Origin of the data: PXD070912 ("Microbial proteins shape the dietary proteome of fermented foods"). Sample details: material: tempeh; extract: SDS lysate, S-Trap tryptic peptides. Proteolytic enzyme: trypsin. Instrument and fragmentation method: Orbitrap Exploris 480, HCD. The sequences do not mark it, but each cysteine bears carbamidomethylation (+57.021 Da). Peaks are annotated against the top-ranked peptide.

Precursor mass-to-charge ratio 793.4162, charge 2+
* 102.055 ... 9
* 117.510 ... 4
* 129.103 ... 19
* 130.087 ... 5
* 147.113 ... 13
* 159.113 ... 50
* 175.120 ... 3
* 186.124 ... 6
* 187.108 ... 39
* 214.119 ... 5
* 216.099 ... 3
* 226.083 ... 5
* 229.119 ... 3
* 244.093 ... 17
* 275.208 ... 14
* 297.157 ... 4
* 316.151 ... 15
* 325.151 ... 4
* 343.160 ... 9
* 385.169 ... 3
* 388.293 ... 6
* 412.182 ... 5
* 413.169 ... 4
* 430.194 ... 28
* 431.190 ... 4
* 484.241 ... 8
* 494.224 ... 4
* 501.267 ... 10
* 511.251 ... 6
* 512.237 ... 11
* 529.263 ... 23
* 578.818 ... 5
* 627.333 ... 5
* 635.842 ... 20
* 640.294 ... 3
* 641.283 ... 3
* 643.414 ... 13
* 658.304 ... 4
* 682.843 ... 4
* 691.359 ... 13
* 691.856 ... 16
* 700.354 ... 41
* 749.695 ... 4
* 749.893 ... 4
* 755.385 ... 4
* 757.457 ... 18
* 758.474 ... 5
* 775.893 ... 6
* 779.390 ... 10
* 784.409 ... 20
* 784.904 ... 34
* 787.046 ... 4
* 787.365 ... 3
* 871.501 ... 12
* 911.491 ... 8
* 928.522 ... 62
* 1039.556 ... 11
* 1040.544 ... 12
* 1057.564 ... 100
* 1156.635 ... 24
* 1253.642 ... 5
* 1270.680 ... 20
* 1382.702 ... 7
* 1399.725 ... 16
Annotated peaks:
y1: 147.11
y2: 275.21
y3: 388.29
y6: 643.41
y8: 757.46
y9: 871.50
y10: 928.52
y11: 1057.56
y12: 1156.64
y12^2: 578.82
y13: 1270.68
y13^2: 635.84
y14: 1399.73
y15^2: 749.89
b2: 187.11
b3: 316.15
b4: 430.19
b5: 529.26
b6: 658.30
y1-H2O: 129.10
y1-NH3: 130.09
y10-NH3: 911.49
y11-H2O: 1039.56
y11-NH3: 1040.54
y13-NH3: 1253.64
y13-NH3^2: 627.33
y14-NH3: 1382.70
y14-H2O^2: 691.36
y14-NH3^2: 691.86
b4-H2O: 412.18
b4-NH3: 413.17
b5-H2O: 511.25
b5-NH3: 512.24
b6-H2O: 640.29
b6-NH3: 641.28
a2: 159.11
a5: 501.27
precursor-H2O^2: 784.41
precursor-NH3^2: 784.90
int. NV-CO: 186.12
int. NV: 214.12
int. EN-CO: 216.10
int. EN-H2O: 226.08
int. VE: 229.12
int. EN: 244.09
int. VEN-H2O: 325.15
int. VEN: 343.16
immonium E: 102.06
Peptide call: SVENVEGNGGPGTIKK
P(correct): 0.99
Error: +4.5 ppm
Explained intensity: 87%
Bonds covered: 12 of 15
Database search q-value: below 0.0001
Measured neutral mass: 1584.818 Da